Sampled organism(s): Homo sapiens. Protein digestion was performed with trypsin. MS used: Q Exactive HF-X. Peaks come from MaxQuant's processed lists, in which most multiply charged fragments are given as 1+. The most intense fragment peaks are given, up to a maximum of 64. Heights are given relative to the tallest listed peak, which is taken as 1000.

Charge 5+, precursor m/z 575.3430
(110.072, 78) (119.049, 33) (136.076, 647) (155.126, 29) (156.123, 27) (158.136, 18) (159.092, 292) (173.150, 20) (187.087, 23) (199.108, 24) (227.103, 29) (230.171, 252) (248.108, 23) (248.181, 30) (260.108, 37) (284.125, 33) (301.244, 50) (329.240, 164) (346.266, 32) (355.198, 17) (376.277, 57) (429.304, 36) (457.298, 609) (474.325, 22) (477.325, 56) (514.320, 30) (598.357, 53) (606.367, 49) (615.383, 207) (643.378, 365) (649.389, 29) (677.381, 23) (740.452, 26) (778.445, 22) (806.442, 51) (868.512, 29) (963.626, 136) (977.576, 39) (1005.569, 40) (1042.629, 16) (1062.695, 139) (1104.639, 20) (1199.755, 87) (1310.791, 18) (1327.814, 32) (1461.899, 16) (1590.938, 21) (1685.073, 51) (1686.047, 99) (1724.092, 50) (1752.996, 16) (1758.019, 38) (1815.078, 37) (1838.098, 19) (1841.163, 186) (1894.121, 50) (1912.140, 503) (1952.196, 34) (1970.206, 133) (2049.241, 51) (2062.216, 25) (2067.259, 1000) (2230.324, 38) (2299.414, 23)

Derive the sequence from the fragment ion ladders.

With m/z 575.3430 and charge 5+, the precursor has a neutral mass of 2871.679 Da.

y ladder as read from the C-terminus, with water plus a proton (19.018) as the base:
y1 376.277: +357.259 = K(+229.16)
y2 477.325: +101.048 = T
y3 606.367: +129.042 = E
y4 963.626: +357.259 = K(+229.16)
y5 1062.695: +99.069 = V
y6 1199.755: +137.060 = H
y7 1327.814: +128.059 = Q
y8 1685.073: +357.259 = K(+229.16)
y? 1841.163: +156.090 = tentatively R, or G + V, order unknown
y? 1970.206: +129.043 = E
y? 2067.259: +97.053 = P
y? 2230.324: +163.065 = Y
Remaining mass between the last y ion and MH+: 642.36 = a gap (residues unknown)

b series, N-terminal residue first, counted from a proton (1.007):
b1 329.240: +328.233 = V with the terminal +229.16
b2 457.298: +128.058 = Q
b3 643.378: +186.080 = W
b4 806.442: +163.064 = Y

Putting the steps together: [TMT6plex]-VQWYPE<156.090>K[TMT6plex]QHVK[TMT6plex]ETK[TMT6plex]. This is not a full sequence.

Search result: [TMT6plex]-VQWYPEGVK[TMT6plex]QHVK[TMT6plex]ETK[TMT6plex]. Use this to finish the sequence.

156.090 = GV (calculated 156.090)
Calculated mass 2871.678 Da; observed 2871.679 Da.

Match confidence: high, 99%
Peak identities:
immonium H 110.07
immonium Y 136.08
immonium W 159.09
internal-PE-CO 199.11
internal-PE 227.10
cleaved tag 230.17
internal-PEG 284.13
a1 301.24
b1 329.24
y1 376.28
a2 429.30
b2 457.30
y2 477.33
y3 606.37
a3 615.38
b3 643.38
internal-PEGVK[TMT6plex] 740.45
a4 778.45
b4 806.44
internal-PEGVK[TMT6plex]Q 868.51
y4 963.63
y5 1062.70
y6 1199.76
y7-NH3 1310.79
y7 1327.81
y8 1685.07
y10 1841.16
y11-H2O 1952.20
y11 1970.21
y12-H2O 2049.24
y12 2067.26
y13 2230.32